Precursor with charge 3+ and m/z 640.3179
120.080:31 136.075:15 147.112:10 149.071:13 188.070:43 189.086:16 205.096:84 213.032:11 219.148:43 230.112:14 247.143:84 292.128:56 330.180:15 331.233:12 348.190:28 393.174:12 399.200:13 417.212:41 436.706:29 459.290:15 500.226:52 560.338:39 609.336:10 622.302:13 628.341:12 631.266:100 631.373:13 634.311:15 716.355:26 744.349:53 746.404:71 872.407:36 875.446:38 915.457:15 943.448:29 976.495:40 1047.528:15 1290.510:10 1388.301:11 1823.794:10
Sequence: RPMDMLQATEDATGAALK (prob. 99%)
Mods: none
Molecular formula: C79H135N23O28S2
Intensity explained: 52%
Bond coverage: 12 of 17
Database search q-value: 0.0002
From protein: Heterodisulfide reductase (THSYN_16435, A0A2K8U9W9)
Taxon: Candidatus Thiodictyon
Precursor neutral mass: 1917.932 Da
Peak annotations:
  631.266 b5
  746.404 y8
  744.349 b6
  500.226 b4
  976.495 y10
  560.338 y6
  875.446 y9
  872.407 b7
  943.448 b8
  436.706 b7++
  716.355 a6
  915.457 a8
  1047.528 y11
  634.311 precursor-H2O+++
  459.290 y5
  230.112 internal ATG
  631.373 y7
  331.233 y3
  147.112 y1

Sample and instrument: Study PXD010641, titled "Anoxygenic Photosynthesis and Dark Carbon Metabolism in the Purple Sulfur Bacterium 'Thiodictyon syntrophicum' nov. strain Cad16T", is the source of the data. The sample was obtained from Candidatus Thiodictyon syntrophicum str. Cad16. Conditions of this sample: strain: Cad16T; genome: GCA_002813775.1; material: cells from in situ dialysis bag culture; medium: autotrophic Pfennig's medium II; setting: Lake Cadagno chemocline, in situ. Protease: trypsin. Instrument = Q Exactive; fragmentation = HCD.